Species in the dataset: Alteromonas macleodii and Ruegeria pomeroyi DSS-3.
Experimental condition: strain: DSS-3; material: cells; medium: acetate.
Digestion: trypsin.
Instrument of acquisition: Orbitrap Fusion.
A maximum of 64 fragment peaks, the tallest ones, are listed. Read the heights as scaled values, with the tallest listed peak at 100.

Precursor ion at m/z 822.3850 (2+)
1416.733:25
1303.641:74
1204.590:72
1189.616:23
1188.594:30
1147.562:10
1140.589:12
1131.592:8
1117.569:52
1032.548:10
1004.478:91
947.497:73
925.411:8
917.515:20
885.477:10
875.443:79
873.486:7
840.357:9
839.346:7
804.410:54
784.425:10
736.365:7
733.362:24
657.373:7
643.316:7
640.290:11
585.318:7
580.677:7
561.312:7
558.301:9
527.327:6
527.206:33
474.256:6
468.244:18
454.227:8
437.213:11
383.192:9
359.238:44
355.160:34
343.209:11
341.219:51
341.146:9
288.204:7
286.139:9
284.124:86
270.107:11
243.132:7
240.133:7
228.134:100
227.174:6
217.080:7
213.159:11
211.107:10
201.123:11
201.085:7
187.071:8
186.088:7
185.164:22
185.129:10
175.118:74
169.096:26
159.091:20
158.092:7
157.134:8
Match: GDPADALEAAC[Carbamidomethyl]VDALR
Est. probability: 99%
Modifications: carbamidomethylation on C11
Formula: C67H110N20O26S
Matched intensity: 57%
Backbone bonds with an ion: 12 of 15
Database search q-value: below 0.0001
From protein: Aldehyde dehydrogenase family protein (SPOA0243, Q5LKY6)
Position in protein: 306-321
Observed mass: 1642.755 Da
Peak identities:
175.12  y(1)
288.20  y(2)
359.24  y(3)
733.36  y(6)
804.41  y(7)
875.44  y(8)
1004.48  y(9)
1117.57  y(10)
1188.59  y(11)
1303.64  y(12)
736.37  y(14) 2+
270.11  b(3)
341.15  b(4)
527.21  b(6)
640.29  b(7)
840.36  b(9)
158.09  y(1)-NH3
643.32  y(12)-H2O 2+
157.13  int. AL-CO
169.10  int. PA
185.13  int. AL
187.07  int. AD
201.09  int. EA
243.13  int. LE
284.12  int. DPA
286.14  int. VDA
355.16  int. PADA
468.24  int. PADAL
Another precursor seems to contribute: VQLVGDDLFVTNPAR/2 at m/z 822.44, with b(2) 228.13, b(3) 341.22, y(3) 343.21, y(5) 558.30, y(8) 917.52, y(9) 1032.55, y(10) 1147.56, y(11) 1204.59